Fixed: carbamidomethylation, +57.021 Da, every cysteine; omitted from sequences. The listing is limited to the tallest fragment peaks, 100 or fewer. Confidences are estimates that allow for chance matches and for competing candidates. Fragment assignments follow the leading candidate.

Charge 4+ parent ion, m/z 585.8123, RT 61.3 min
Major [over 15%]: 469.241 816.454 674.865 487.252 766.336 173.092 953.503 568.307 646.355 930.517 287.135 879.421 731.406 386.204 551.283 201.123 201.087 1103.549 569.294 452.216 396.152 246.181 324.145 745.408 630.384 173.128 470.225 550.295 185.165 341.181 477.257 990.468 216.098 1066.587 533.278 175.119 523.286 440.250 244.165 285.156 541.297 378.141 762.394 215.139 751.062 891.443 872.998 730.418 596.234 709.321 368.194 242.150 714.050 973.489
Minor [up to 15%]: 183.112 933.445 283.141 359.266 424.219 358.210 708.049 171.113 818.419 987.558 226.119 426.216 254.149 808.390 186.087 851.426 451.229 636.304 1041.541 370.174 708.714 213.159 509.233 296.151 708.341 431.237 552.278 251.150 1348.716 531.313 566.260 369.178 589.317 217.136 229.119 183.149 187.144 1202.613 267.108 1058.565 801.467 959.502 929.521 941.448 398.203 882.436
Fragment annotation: 173.09 is a2 | 201.09 is b2 | 246.18 is y2 | 283.14 is internal GPQ | 359.27 is y3 | 378.14 is internal EEH-H2O | 396.15 is internal EEH | 431.24 is y12^3 | 477.26 is y9^2 | 509.23 is internal EEHL | 531.31 is y5 | 589.32 is y11-NH3^2 | 596.23 is b5 | 630.38 is y6 | 646.36 is y12^2 | 674.87 is y13^2 | 709.32 is b6 | 714.05 is y20^3 | 731.41 is y14^2 | 745.41 is y7 | 766.34 is b7 | 816.45 is y8 | 851.43 is a8 | 873.00 is y17^2 | 879.42 is b8 | 953.50 is y9 | 1066.59 is y10 | 1348.72 is y13
Candidate: AEEEHLGILGPQLHADVGDIVK
Reliability: secure, 99%
Modifications: none | Molecular formula: C103H166N28O34 | Monoisotopic mass: 2339.2121 Da | Matched intensity: 38% | Bond coverage: 15 of 21 | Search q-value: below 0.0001 | Protein: Ceruloplasmin (LOC113918504, A0A6J2CL08) | Residues: 800-821 | Observed mass: 2339.220 Da | Residues whose order the peaks leave open: A1-E2, E3-H5, P11-Q12, G18-D19, V21-K22

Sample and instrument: In terms of species, the sample is from Zalophus californianus. Sample details: material: cerebrospinal fluid; setting: stranded animals in rehabilitation, collected post-mortem. The proteins underwent trypsin digestion. Data were collected on Orbitrap Fusion Lumos.